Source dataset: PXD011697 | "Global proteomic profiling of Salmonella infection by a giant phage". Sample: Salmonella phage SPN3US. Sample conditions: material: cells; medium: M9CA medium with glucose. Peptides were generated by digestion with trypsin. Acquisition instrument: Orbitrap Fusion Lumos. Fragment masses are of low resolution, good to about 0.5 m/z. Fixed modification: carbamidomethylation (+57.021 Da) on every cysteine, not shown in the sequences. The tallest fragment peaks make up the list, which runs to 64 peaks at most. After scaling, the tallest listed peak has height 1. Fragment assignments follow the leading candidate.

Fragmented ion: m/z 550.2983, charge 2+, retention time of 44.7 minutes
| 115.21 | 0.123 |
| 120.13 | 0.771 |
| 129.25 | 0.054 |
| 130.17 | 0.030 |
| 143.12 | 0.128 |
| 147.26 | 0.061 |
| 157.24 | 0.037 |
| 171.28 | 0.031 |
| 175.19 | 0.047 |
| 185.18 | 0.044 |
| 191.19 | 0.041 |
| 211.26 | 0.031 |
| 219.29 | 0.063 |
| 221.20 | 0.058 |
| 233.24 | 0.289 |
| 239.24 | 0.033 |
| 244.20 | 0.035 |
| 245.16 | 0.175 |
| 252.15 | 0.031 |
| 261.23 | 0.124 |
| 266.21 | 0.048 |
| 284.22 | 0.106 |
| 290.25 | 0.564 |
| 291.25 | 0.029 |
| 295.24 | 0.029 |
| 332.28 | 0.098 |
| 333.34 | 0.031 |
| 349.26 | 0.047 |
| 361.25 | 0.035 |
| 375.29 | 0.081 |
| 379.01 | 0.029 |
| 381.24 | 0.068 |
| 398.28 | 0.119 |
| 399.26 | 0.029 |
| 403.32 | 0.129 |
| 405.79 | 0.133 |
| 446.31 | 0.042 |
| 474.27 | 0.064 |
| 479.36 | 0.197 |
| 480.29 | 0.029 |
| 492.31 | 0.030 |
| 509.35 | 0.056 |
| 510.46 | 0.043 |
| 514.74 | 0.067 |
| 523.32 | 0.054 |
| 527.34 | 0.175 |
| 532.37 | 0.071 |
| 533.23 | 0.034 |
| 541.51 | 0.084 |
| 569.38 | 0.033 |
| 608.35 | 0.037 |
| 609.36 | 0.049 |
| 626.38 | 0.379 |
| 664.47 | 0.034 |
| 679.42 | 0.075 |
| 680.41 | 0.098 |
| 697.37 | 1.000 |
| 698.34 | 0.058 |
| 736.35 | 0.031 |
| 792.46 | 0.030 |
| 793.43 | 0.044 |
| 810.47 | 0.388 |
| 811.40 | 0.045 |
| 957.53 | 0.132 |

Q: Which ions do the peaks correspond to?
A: y1 +K (147.26), y2 +H (284.22), y3 +N (398.28), y4 +E (527.34), y5 +V (626.38), y6 +A (697.37), y6++ (349.26), y7 +L (810.47), y7++ (405.79), y8 +F (957.53), y8++ (479.36), b2 +AA (143.12), b3 +F (290.25), b4 +L (403.32), b5 +A (474.27), y1-H2O (129.25), y2-H2O (266.21), y3-NH3 (381.24), y4-H2O (509.35), y5-H2O (608.35), y5-NH3 (609.36), y6-H2O (679.42), y6-NH3 (680.41), y7-H2O (792.46), y7-NH3 (793.43), a2 (115.21), a4 (375.29), a5 (446.31), p-H2O++ (541.51), imm. F (120.13), y3 isotope (399.26), y6 isotope (698.34), y7 isotope (811.40)

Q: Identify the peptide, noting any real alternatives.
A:
1) AAFLAVENHK [very high]